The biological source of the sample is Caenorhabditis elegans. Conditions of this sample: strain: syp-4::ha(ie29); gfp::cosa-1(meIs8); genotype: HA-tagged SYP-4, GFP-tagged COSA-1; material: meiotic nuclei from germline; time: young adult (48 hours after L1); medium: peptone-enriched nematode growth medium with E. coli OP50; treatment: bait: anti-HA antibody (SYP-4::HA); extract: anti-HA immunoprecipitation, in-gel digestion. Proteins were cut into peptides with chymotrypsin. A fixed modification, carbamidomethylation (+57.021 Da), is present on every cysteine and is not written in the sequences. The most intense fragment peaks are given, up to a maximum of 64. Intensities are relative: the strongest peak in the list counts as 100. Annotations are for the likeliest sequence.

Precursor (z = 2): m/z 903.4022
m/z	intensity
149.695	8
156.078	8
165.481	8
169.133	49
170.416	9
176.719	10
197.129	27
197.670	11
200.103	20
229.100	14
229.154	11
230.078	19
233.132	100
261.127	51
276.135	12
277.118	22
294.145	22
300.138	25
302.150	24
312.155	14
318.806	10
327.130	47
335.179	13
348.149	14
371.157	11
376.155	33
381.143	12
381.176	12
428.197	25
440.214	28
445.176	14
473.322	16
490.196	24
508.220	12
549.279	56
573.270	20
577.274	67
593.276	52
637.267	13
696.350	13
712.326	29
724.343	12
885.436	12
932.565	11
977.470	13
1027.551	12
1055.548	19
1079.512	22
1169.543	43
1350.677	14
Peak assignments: 233.132 is a2 | 577.274 is int. PDNLH | 593.276 is y5 | 261.127 is b2 | 327.130 is int. PDN | 1169.543 is y10 | 376.155 is b3 | 440.214 is int. PDNL | 197.129 is b2-CH4SO | 428.197 is int. PMAQ | 300.138 is int. PMA | 490.196 is b4 | 277.118 is y2-NH3 | 294.145 is y2 | 573.270 is b5-CH4SO | 312.155 is b3-CH4SO | 637.267 is b5 | 276.135 is y2-H2O
Sequence: M[+15.9949]LDNFPDNLHPMAQF
Est. probability: 90%
Modified residues: oxidation on M1 | Molecular formula: C80H116N20O24S2 | Calculated monoisotopic mass: 1804.7913 Da | Mass error: -0.8 ppm | Matched intensity: 54% | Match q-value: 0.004 | Protein's organism: Caenorhabditis elegans